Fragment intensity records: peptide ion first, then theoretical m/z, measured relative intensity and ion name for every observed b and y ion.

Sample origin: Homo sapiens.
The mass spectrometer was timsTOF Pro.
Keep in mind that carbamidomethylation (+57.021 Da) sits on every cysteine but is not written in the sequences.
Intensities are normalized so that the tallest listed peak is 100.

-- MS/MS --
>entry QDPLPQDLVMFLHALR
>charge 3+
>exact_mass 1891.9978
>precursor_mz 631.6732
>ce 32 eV
Peak m/z	rel. int.	Annotation
244.093	60	b2
288.203	44	y2
341.146	55	b3
359.240	27	y3
444.250	60	y7^2
454.230	7	b4
496.299	32	y4
550.326	36	y9^2
551.282	39	b5
609.383	43	y5
671.869	28	y11^2
679.341	39	b6
720.395	100	y12^2
756.452	17	y6
776.937	24	y13^2
794.368	30	b7
803.408	32	b14^2
825.463	46	y14^2
887.492	50	y7
907.452	10	b8
986.560	28	y8
1099.645	16	y9
1137.561	8	b10
1214.671	34	y10

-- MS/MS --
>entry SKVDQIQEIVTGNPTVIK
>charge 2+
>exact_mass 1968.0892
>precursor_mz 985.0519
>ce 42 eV
Peak m/z	rel. int.	Annotation
216.134	27	b2
260.197	19	y2
315.203	39	b3
359.265	58	y3
430.230	88	b4
460.313	21	y4
557.366	73	y5
558.288	36	b5
671.372	100	b6
671.409	33	y6
728.430	86	y7
799.431	27	b7
829.478	83	y8
928.473	20	b8
928.546	92	y9
1041.557	63	b9
1041.630	36	y10
1140.626	33	b10
1170.673	17	y11
1241.674	20	b11
1298.695	9	b12
1298.731	60	y12
1411.816	50	y13
1412.738	16	b13
1539.874	8	y14
1610.838	17	b15

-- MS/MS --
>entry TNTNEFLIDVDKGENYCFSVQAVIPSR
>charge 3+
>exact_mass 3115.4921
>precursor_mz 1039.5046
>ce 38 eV
Peak m/z	rel. int.	Annotation
216.098	57	b2
317.146	22	b3
359.204	100	y3
472.288	94	y4
560.231	100	b5
571.356	12	y5
632.329	42	y11^2
642.393	92	y6
707.299	65	b6
713.861	43	y12^2
770.452	58	y7
770.882	63	y13^2
820.384	20	b7
863.914	21	y15^2
869.520	19	y8
927.962	48	y16^2
933.468	24	b8
956.552	56	y9
985.475	66	y17^2
1007.447	38	b17^2
1048.495	50	b9
1080.981	51	b18^2
1092.523	50	y19^2
1124.497	37	b19^2
1147.563	19	b10
1149.065	20	y20^2
1174.031	65	b20^2
1205.607	44	y21^2
1238.060	43	b21^2
1263.651	10	y11
1273.579	39	b22^2
1279.141	38	y22^2
1323.113	24	b23^2
1343.663	10	y23^2
1390.685	10	b12
1400.684	10	y24^2

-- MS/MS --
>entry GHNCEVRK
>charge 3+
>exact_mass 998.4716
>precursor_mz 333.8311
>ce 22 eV
Peak m/z	rel. int.	Annotation
303.214	62	y2
402.282	16	y3
531.325	38	y4
598.204	48	b5
691.356	100	y5

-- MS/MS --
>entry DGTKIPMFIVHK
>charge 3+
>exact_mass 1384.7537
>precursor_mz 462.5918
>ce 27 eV
Peak m/z	rel. int.	Annotation
284.172	52	y2
306.671	74	b6^2
383.240	50	y3
402.198	32	b4
436.247	80	y7^2
445.726	100	b8^2
496.324	48	y4
515.282	65	b5
612.335	81	b6
643.393	30	y5
743.376	31	b7
774.433	62	y6
871.486	52	y7
890.444	14	b8

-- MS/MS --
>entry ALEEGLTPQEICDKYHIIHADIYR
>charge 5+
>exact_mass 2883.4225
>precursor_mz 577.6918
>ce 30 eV
Peak m/z	rel. int.	Annotation
338.182	26	y2
387.698	73	y6^2
444.240	64	y7^2
451.266	44	y3
500.235	79	b5
566.293	52	y4
569.312	44	y9^2
613.319	56	b6
637.330	100	y5
650.844	26	y10^2
714.367	48	b7
714.891	64	y11^2
774.389	55	y6
852.420	54	y13^2
887.473	30	y7
973.483	29	y15^2
1000.557	31	y8
1037.512	51	y16^2

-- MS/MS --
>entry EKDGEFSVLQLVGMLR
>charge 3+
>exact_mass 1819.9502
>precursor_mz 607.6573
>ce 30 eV
Peak m/z	rel. int.	Annotation
373.172	30	b3
419.243	16	y3
430.193	8	b4
465.284	16	y8^2
476.265	100	y4
558.334	14	y10^2
575.333	50	y5
623.819	27	b11^2
688.417	36	y6
706.304	35	b6
793.336	7	b7
816.476	42	y7
892.405	27	b8
929.560	15	y8
1005.489	6	b9
1133.547	7	b10
1246.631	6	b11

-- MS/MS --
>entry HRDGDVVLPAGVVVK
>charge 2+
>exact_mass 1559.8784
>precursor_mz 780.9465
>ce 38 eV
Peak m/z	rel. int.	Annotation
246.181	90	y2
581.243	68	b5
669.429	15	y7
779.379	37	b7
782.513	34	y8
892.464	100	b8
980.650	59	y10
1117.575	16	b11

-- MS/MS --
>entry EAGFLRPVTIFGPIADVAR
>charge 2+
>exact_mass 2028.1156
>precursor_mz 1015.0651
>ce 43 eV
Peak m/z	rel. int.	Annotation
345.224	100	y3
405.177	21	b4
531.289	83	y5
674.362	19	b6
741.425	42	y7
798.447	21	y8
870.483	21	b8
1058.599	21	y10
1231.683	19	b11

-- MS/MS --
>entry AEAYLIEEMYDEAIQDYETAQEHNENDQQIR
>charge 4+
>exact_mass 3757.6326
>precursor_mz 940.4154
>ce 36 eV
Peak m/z	rel. int.	Annotation
272.124	16	b3
435.187	100	b4
544.320	32	y4
548.271	8	b5
641.792	35	y10^2
661.356	44	b6
773.390	44	y6
790.398	50	b7
791.864	20	y13^2
856.385	59	y14^2
919.441	27	b8
937.917	66	y15^2
995.430	66	y16^2
1016.476	16	y8
1050.481	16	b9
1059.460	45	y17^2
1116.002	26	y18^2
1151.520	41	y19^2
1213.545	9	b10
1216.042	18	y20^2
1273.555	42	y21^2
1355.087	36	y22^2
1420.607	25	y23^2
1457.614	19	b12

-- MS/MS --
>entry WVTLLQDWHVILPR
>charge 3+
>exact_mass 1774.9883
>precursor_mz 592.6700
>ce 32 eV
Peak m/z	rel. int.	Annotation
272.172	34	y2
286.155	51	b2
367.737	58	y6^2
385.256	42	y3
387.203	17	b3
460.777	24	y7^2
498.340	79	y4
500.287	32	b4
518.290	34	y8^2
582.320	29	y9^2
597.408	100	y5
613.371	40	b5
638.862	34	y10^2
695.404	34	y11^2
734.467	26	y6
745.928	43	y12^2
920.547	24	y7
1035.573	23	y8
1163.632	7	y9
1276.716	10	y10